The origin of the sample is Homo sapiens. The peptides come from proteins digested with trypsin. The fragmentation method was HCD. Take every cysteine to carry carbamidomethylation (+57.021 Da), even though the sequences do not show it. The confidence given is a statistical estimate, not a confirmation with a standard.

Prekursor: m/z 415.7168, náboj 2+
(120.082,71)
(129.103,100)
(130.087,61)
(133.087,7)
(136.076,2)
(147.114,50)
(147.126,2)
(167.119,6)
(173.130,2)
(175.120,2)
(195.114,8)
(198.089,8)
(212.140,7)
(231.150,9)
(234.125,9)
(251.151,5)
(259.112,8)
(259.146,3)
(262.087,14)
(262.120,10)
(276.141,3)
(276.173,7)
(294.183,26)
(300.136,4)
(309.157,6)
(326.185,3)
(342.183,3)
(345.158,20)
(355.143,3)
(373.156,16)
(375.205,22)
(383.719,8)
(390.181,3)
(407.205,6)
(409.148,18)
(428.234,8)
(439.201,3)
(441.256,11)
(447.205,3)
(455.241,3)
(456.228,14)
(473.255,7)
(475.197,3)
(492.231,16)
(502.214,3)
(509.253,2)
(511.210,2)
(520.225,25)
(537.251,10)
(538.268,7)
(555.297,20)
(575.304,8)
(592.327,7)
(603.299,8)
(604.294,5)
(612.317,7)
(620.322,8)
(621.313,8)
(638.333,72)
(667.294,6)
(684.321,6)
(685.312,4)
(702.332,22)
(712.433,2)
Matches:
* KM[+15.9949]NFFK 99%
Mods: oxidation on M2 | Chemical formula: C39H59N9O9S | Share of listed intensity explained: 72% | Bond coverage: 5 of 5 | Observed mass: 829.419 Da | Residues whose order the peaks leave open: none
Ions assigned: 120.08 [Imm-F] | 129.10 [y1-H2O] | 130.09 [y1-NH3] | 147.11 [y1] | 212.14 [b2-CH4SO] | 234.13 [internal NF-CO] | 259.11 [b2-NH3] | 262.09 [internal M[+15.9949]N] | 262.12 [internal NF] | 276.14 [b2] | 276.17 [y2-H2O] | 294.18 [y2] | 326.19 [b3-CH4SO] | 373.16 [b3-NH3] | 383.72 [prec-CH4SO 2+] | 390.18 [b3] | 407.21 [prec-NH3 2+] | 441.26 [y3] | 473.26 [b4-CH4SO] | 520.23 [b4-NH3] | 537.25 [b4] | 538.27 [y4-NH3] | 555.30 [y4] | 620.32 [b5-CH4SO] | 638.33 [y5-CH4SO] | 667.29 [b5-NH3] | 684.32 [b5] | 685.31 [y5-NH3] | 702.33 [y5]